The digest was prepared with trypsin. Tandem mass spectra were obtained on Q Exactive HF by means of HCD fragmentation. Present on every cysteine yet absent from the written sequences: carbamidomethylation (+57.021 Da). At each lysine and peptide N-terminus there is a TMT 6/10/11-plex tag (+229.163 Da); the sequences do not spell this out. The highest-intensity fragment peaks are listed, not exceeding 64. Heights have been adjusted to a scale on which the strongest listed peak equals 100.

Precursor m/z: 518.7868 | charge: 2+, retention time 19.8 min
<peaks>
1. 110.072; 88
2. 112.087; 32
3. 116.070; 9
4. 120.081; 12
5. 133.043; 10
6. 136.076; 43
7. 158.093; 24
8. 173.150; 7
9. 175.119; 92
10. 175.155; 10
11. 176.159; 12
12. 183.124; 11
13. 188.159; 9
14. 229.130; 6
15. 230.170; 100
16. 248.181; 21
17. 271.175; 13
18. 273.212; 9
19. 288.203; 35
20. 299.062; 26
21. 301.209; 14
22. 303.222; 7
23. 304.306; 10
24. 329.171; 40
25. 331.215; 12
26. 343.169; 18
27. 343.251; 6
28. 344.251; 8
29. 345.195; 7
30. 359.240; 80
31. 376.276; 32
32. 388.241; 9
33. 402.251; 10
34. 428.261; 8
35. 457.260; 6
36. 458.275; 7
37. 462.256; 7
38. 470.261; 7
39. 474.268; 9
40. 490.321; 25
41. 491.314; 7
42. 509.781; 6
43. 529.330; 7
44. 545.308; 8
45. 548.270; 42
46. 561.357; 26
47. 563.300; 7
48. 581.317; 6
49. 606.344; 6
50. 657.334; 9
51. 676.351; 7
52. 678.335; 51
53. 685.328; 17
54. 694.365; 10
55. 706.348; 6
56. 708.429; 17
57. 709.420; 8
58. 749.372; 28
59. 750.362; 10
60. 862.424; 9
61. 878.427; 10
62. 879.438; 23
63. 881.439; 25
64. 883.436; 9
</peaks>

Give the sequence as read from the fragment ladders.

The precursor appears at m/z 518.7868 with charge 2+; its neutral mass is 1035.559 Da.

y series, read from the C-terminus, beginning at water plus a proton (19.018):
y1 175.119: +156.101 = R
y2 288.203: +113.084 = L/I
y3 359.240: +71.037 = A
y4 474.268: +115.028 = possibly D
y6 706.348: +232.080 = a gap, perhaps M + T
Step from the last y ion to MH+: 330.22 = T with the terminal +229.16

b ladder (N-terminus first), start = proton (1.007):
b1 331.215: +330.208 = T with the terminal +229.16
b2 462.256: +131.041 = M
b3 563.300: +101.044 = T
b4 678.335: +115.035 = possibly D
b5 749.372: +71.037 = A
What remains between the final b ion and the whole peptide (MH+, less water)? 269.18 = a gap, perhaps L/I + R

Result: TMT[gap 115.035]ALR, incomplete where a mass is shown. L = Leu or Ile.

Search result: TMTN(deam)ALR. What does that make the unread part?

- N(deam): calculated 115.027, observed 115.035
Total: 1035.559 Da calculated, 1035.559 Da from the precursor.

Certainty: almost certain
Fragment ions:
m/z 112.087: immonium R-17
m/z 158.093: y1-17
m/z 175.119: y1
m/z 230.170: tag ion
m/z 271.175: y2-17
m/z 288.203: y2
m/z 303.222: a1
m/z 331.215: b1
m/z 359.240: y3
m/z 462.256: b2
m/z 474.268: y4
m/z 509.781: precursor-18(2+)
m/z 563.300: b3
m/z 678.335: b4
m/z 706.348: y6
m/z 749.372: b5